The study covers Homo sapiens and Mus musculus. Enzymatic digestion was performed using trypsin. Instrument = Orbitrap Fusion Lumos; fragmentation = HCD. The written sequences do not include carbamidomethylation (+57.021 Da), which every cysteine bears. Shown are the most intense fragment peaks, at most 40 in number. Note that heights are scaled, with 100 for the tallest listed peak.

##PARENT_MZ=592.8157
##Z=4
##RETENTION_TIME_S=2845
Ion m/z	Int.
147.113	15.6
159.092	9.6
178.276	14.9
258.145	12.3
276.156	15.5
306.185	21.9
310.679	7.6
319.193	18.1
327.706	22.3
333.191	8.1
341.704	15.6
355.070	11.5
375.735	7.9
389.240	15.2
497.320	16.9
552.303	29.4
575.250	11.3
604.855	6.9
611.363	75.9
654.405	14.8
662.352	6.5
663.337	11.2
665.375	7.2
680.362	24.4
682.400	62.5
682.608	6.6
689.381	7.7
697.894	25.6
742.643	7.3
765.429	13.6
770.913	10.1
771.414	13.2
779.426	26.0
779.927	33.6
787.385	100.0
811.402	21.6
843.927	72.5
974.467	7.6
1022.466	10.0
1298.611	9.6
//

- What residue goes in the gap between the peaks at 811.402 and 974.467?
  The residue matching the gap of 163.065 is tyrosine (Y), residue mass 163.063.

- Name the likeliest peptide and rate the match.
  1. IRLNNAIWRAWYMQYLEK, 0.99

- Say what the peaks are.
  y_11^2+	787.385
b_5	611.363
y_12^2+	843.927
b_6	682.400
b_12^2+ iso1	779.927
y_4	552.303
b_12^2+	779.426
b_11^2+	697.894
y_5	680.362
b_5^2+	306.185
y_6	811.402
b_4	497.320
b_6^2+	341.704
y_1	147.113
y_2	276.156
y_3	389.240
a_6	654.405
b_12-NH3^2+ iso1	771.414
y_2-H2O	258.145
y_5-NH3	663.337
b_12-NH3^2+	770.913
W immonium	159.092
b_6-NH3^2+	333.191
b_11-NH3^2+	689.381
y_7	974.467
b_6-NH3	665.375
b_10^2+	604.855
y_5-H2O	662.352